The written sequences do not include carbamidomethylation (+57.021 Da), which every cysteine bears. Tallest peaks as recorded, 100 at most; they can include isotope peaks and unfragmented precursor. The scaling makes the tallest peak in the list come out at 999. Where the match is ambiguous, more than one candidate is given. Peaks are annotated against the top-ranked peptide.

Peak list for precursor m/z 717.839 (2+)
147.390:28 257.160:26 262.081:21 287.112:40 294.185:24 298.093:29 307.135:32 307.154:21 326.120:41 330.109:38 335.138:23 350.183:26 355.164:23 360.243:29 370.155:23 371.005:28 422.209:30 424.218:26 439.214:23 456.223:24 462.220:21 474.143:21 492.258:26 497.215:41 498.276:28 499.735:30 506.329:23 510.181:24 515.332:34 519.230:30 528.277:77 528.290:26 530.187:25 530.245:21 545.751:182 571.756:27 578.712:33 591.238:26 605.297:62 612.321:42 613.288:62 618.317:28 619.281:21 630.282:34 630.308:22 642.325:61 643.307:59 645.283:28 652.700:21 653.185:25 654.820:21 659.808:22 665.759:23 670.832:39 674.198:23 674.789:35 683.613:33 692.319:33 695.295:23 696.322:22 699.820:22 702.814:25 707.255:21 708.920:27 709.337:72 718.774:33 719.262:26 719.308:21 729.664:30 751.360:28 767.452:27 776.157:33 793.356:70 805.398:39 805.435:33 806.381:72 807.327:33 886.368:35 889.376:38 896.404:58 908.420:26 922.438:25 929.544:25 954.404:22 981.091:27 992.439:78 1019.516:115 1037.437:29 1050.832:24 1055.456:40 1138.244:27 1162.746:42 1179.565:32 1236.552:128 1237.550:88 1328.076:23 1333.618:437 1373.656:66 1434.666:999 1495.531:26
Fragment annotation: y4 = 528.277, y5 +N = 642.325, y6 +Y = 805.398, y8 +TL = 1019.516, y9 +C = 1179.565, y10 +G = 1236.552, y11 +P = 1333.618, b6 = 630.282, b7 +Y = 793.356, b8-H2O = 889.376, b9-NH3 = 1037.437, precursor-NH3 2+ = 709.337, precursor = 1434.666, y10 M+1 = 1237.550
Sequence: TPGCTLYNFFSK
How sure: 99%
Matched intensity: 44%
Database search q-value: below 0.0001
Measured neutral mass: 1433.663 Da
Order not fixed by the main ion series: T5-L6, F9-K12

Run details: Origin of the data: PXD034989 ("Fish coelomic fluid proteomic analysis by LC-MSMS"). Peptides were generated by digestion with trypsin. Data were collected on timsTOF Pro.